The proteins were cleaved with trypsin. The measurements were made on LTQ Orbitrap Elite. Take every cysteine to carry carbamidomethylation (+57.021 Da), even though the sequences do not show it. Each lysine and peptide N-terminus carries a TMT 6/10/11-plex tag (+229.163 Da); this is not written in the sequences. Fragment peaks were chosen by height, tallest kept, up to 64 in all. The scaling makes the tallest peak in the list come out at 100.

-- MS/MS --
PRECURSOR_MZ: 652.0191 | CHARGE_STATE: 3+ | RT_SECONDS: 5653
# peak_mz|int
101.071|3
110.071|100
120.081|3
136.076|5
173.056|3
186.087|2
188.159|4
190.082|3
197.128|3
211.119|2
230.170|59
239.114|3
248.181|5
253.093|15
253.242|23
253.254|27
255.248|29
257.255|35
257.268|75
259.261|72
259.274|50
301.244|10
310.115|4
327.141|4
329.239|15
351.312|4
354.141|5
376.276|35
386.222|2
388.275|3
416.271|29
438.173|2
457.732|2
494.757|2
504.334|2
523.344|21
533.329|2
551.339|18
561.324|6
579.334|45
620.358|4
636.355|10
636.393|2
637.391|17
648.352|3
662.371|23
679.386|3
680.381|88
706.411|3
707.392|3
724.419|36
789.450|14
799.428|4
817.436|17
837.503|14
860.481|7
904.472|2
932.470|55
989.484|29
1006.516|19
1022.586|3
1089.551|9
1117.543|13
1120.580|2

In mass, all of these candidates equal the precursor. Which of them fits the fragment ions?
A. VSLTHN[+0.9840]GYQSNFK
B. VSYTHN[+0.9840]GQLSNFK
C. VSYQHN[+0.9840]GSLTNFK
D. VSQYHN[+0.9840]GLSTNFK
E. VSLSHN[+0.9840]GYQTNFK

Chosen: B (VSYTHN[+0.9840]GQLSNFK). Matches among the b and y ions: 6 for A, 14 for B, 7 for C, 6 for D and 5 for E.

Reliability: almost certain
Peak assignments: {"101.071": "Imm-Q", "110.071": "Imm-H", "120.081": "Imm-F", "136.076": "Imm-Y", "173.056": "int N[+0.9840]G", "186.087": "int GQ", "211.119": "int TH-CO", "230.170": "cleaved tag", "239.114": "int TH", "253.093": "int HN[+0.9840]", "301.244": "a1+", "310.115": "int HN[+0.9840]G", "329.239": "b1+", "354.141": "int THN[+0.9840]", "376.276": "y1+", "388.275": "a2+", "416.271": "b2+", "438.173": "int HN[+0.9840]GQ", "457.732": "b6-H2O++", "523.344": "y2+", "551.339": "a3+", "561.324": "b3-H2O+", "579.334": "b3+", "620.358": "y3-NH3+", "637.391": "y3+", "662.371": "b4-H2O+", "680.381": "b4+", "706.411": "y4-H2O+", "707.392": "y4-NH3+", "724.419": "y4+", "789.450": "a5+", "799.428": "b5-H2O+", "817.436": "b5+", "837.503": "y5+", "904.472": "a6+", "932.470": "b6+", "989.484": "b7+", "1022.586": "y7+", "1089.551": "a8+", "1117.543": "b8+", "1120.580": "y8-NH3+"}